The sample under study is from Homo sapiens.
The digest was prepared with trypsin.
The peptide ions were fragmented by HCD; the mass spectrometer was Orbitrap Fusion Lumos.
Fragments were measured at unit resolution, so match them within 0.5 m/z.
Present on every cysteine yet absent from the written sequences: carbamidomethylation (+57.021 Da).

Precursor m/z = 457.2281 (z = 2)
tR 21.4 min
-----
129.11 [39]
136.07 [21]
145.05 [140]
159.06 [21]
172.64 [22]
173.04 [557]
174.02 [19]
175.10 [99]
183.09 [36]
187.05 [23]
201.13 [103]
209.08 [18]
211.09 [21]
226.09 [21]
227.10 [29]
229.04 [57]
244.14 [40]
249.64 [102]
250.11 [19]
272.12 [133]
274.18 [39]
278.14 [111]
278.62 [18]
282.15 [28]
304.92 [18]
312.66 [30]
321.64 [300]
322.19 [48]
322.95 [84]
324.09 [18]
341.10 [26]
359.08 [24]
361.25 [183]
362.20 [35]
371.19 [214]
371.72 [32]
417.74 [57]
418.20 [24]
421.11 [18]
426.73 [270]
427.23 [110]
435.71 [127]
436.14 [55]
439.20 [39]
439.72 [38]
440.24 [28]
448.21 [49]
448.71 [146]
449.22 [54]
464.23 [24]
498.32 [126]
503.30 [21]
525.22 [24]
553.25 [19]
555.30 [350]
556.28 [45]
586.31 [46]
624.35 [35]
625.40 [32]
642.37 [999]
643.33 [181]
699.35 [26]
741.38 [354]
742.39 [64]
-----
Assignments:
y1 +R 175.10
y2 +V 274.18
y3 +S 361.25
y4 +H 498.32
y4^2 249.64
y5 +G 555.30
y5^2 278.14
y6 +S 642.37
y6^2 321.64
y7 +V 741.38
y7^2 371.19
b1 +(+43.01)-E 173.04
b2 +V 272.12
b3 +S 359.08
b5 +GH 553.25
y6-H2O 624.35
b3-H2O 341.10
a1 145.05
a2 244.14
a5 525.22
y3 iso1 362.20
y5 iso1 556.28
y6 iso1 643.33
y7 iso1 742.39
Peptide candidates:
* (+43.01)-EVSGHSVR | 0.90
Modified residues: carbamylation on the N-terminus; Elemental formula: C36H60N14O14; Theoretical neutral mass: 912.4413 Da; Bonds covered: 7 of 7; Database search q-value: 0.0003; Taxon: Homo sapiens; Observed mass: 912.442 Da; Residues whose order the peaks leave open: none